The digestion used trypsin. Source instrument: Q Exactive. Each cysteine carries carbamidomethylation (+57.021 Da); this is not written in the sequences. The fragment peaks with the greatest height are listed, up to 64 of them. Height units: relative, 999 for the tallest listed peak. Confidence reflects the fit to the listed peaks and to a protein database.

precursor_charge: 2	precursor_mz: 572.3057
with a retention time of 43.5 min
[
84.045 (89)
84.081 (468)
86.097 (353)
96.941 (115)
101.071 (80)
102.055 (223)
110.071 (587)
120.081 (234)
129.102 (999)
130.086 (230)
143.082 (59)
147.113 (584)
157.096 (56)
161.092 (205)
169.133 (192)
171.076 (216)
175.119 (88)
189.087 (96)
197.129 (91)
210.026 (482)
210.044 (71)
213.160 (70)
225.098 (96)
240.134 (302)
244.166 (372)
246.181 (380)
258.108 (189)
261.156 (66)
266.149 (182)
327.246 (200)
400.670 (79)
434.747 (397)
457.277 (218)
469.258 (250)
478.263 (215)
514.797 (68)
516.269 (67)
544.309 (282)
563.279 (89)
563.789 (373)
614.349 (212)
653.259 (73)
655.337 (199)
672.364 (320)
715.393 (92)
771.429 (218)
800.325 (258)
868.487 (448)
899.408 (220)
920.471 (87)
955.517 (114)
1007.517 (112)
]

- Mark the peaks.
  84.045 immonium Q-NH3, 84.081 immonium K-NH3, 101.071 immonium Q, 129.102 y1-H2O, 130.086 y1-NH3, 147.113 y1, 161.092 a2, 171.076 b2-H2O, 189.087 b2, 258.108 b3-H2O, 261.156 y2, 434.747 y8++, 457.277 y4, 469.258 y9-H2O++, 478.263 y9++, 544.309 y5, 563.789 precursor-NH3++, 655.337 y6-NH3, 672.364 y6, 771.429 y7, 868.487 y8, 955.517 y9

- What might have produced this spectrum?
  TSSPVQSPVNK [99%]